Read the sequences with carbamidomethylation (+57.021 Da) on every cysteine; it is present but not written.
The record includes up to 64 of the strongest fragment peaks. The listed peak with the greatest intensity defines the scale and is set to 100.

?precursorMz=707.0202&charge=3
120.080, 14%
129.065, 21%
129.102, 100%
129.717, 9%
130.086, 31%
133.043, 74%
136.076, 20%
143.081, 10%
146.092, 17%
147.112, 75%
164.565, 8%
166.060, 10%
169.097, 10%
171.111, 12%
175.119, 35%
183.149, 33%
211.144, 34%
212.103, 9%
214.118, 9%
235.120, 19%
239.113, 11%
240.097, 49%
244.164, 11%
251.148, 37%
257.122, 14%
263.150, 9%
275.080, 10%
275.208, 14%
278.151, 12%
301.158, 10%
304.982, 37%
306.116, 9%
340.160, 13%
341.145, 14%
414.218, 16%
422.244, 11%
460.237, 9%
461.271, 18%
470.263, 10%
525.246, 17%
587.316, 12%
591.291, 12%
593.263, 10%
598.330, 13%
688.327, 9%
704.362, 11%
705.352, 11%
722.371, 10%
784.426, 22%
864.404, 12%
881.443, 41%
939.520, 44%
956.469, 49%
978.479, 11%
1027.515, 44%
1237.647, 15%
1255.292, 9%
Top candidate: QQTPPGLCPLAGN(deam)SVHADKK, probability 98%
Mods: deamidation on N13; Chemical formula: C90H147N27O30S; Theoretical neutral mass: 2118.0528 Da; Intensity explained: 64%; Backbone bonds with an ion: 11 of 19; Protein: Oligoribonuclease, mitochondrial (Rexo2, Q9D8S4); Protein positions: 130-149; Species: Mus musculus; Observed mass: 2118.039 Da
Identified fragments: [(147.112, "y1"), (275.208, "y2"), (461.271, "y4"), (598.330, "y5"), (784.426, "y7"), (956.469, "y9"), (1027.515, "y10"), (1237.647, "y12"), (881.443, "y17 2+"), (257.122, "b2"), (722.371, "b7"), (129.102, "y1-H2O"), (130.086, "y1-NH3"), (239.113, "b2-H2O"), (240.097, "b2-NH3"), (340.160, "b3-H2O"), (341.145, "b3-NH3"), (591.291, "b6-H2O"), (704.362, "b7-H2O"), (705.352, "b7-NH3"), (864.404, "b8-H2O"), (978.479, "b19-NH3 2+"), (129.065, "internal AG"), (171.111, "internal GL"), (183.149, "internal PL-CO"), (211.144, "internal PL"), (525.246, "internal PPGLC"), (133.043, "imm C(cam)")]

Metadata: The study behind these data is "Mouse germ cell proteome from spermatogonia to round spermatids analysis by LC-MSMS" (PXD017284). The sample comes from Mus musculus. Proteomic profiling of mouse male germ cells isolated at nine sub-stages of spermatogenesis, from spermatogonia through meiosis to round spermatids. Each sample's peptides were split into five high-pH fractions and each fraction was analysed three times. Experimental condition: material: male germ cells; fraction: fraction 2. Protease: trypsin. Fragmentation by HCD; spectra measured on Q Exactive HF.